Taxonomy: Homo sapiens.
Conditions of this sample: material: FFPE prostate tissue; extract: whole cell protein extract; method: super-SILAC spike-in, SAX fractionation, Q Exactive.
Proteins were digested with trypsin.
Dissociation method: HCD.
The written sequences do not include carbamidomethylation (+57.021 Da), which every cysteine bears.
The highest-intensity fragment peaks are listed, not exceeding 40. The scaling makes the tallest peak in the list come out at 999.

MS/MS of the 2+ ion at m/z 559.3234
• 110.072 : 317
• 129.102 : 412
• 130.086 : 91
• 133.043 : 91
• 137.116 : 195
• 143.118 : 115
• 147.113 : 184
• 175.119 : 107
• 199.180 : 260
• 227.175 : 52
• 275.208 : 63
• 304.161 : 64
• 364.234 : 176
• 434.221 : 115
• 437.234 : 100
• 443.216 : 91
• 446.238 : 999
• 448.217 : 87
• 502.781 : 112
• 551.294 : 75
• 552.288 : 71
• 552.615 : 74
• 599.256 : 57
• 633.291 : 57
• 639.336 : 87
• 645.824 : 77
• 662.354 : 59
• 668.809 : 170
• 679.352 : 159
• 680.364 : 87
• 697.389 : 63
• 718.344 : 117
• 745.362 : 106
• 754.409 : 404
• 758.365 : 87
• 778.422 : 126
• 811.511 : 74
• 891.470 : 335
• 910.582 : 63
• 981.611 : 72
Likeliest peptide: IIHGTASYKK (confidence 99%)
Calculated mass: 1116.6291 Da
Error: +2.8 ppm
Bond coverage: 6 of 9
Source protein: Ensconsin (MAP7, Q14244)
Precursor neutral mass: 1116.632 Da
Peaks accounted for: 446.238 y8^2+, 129.102 y1-18, 754.409 y7, 891.470 y8, 110.072 H immonium, 199.180 a2, 147.113 y1, 364.234 b3, 502.781 y9^2+, 437.234 y8-18^2+, 130.086 y1-17, 275.208 y2, 697.389 y6, 227.175 b2